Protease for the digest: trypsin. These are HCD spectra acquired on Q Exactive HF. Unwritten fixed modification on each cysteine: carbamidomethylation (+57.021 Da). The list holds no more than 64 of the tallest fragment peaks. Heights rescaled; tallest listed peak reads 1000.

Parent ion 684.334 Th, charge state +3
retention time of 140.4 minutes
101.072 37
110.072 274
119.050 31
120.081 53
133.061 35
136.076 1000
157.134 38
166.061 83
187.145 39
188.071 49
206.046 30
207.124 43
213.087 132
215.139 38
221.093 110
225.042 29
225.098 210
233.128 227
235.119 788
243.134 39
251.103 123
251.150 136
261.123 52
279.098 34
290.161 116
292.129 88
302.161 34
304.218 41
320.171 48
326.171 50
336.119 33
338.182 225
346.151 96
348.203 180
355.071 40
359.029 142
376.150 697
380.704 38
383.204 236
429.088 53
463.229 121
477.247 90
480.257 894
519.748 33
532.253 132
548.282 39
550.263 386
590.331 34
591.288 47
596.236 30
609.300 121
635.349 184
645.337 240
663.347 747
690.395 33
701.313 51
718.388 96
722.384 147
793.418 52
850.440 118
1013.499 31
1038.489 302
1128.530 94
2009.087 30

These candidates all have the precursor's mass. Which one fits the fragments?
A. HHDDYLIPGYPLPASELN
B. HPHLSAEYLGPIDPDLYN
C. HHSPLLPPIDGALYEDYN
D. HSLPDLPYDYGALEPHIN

D, peptide HSLPDLPYDYGALEPHIN.

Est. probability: 99%
Fragment annotation: 110.072: immonium H, 133.061: y1, 136.076: immonium Y, 207.124: int(PH-CO), 213.087: int(PD), 215.139: int(LE-CO), 221.093: int(YG), 225.098: b2, 233.128: int(PY-CO), 235.119: int(PH), 243.134: int(LE), 251.103: int(YD-CO), 251.150: int(HI), 261.123: int(PY), 279.098: int(YD), 292.129: int(YGA), 320.171: b3-H2O, 326.171: int(LPD), 336.119: int(DYG), 338.182: b3, 348.203: int(PHI), 376.150: int(PYD), 380.704: b7++, 383.204: y3, 463.229: y4-NH3, 477.247: int(LEPH), 480.257: y4, 519.748: b9++, 532.253: b5-H2O, 550.263: b5, 591.288: y5-H2O, 596.236: int(PYDYG), 609.300: y5, 635.349: a6, 645.337: b6-H2O, 663.347: b6, 701.313: int(PDLPYD), 722.384: y6, 793.418: y7, 850.440: y8, 1013.499: y9, 1038.489: b9, 1128.530: y10